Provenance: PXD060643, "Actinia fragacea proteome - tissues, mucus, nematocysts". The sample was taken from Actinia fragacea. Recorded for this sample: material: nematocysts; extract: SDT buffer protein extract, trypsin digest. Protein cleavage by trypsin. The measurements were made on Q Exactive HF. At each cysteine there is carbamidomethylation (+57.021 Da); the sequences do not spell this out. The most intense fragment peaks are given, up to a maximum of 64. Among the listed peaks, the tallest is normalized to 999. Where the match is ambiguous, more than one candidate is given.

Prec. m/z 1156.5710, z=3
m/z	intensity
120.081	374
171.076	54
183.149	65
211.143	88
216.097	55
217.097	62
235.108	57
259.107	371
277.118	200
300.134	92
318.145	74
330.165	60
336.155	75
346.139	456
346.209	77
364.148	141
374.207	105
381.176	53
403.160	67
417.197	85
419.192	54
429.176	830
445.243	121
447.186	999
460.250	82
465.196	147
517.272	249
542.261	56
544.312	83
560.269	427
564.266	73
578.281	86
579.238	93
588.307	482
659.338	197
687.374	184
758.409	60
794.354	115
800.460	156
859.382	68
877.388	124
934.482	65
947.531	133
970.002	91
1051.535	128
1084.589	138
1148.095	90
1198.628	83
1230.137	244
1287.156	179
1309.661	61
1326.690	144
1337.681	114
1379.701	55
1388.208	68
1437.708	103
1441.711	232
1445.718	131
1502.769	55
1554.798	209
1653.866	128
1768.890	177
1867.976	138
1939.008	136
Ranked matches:
1) [+42.0106]-SFSTLDTTNFPLYAVDVLDQNHFLVAGGGGAAK - high, 99%
Mods: acetylation on the N-terminus
Chemical formula: C157H235N39O50
Theoretical neutral mass: 3466.7045 Da
Matched intensity: 83%
Cleavages seen: 25 of 32
Neutral mass: 3466.691 Da
Peak labels:
- 346.209: y4
- 460.250: y6
- 517.272: y7
- 588.307: y8
- 687.374: y9
- 800.460: y10
- 947.531: y11
- 1084.589: y12
- 1198.628: y13
- 1326.690: y14
- 1441.711: y15
- 1554.798: y16
- 1653.866: y17
- 1768.890: y18
- 1867.976: y19
- 934.482: y19²⁺
- 1939.008: y20
- 970.002: y20²⁺
- 1051.535: y21²⁺
- 1230.137: y24²⁺
- 1287.156: y25²⁺
- 1337.681: y26²⁺
- 1388.208: y27²⁺
- 1445.718: y28²⁺
- 277.118: b2
- 364.148: b3
- 465.196: b4
- 578.281: b5
- 794.354: b7
- 1309.661: y14-NH3
- 1148.095: y23-NH3²⁺
- 1379.701: y27-NH3²⁺
- 259.107: b2-H2O
- 346.139: b3-H2O
- 447.186: b4-H2O
- 560.269: b5-H2O
- 877.388: b8-H2O
- 336.155: a3
- 183.149: int(PL-CO)
- 211.143: int(PL)
- 216.097: int(TN)
- 217.097: int(FS-H2O)
- 235.108: int(FS)
- 330.165: int(TLD)
- 374.207: int(PLY)
- 417.197: int(STLD)
- 445.243: int(PLYA)
- 544.312: int(PLYAV)
- 659.338: int(PLYAVD)
- 120.081: F immonium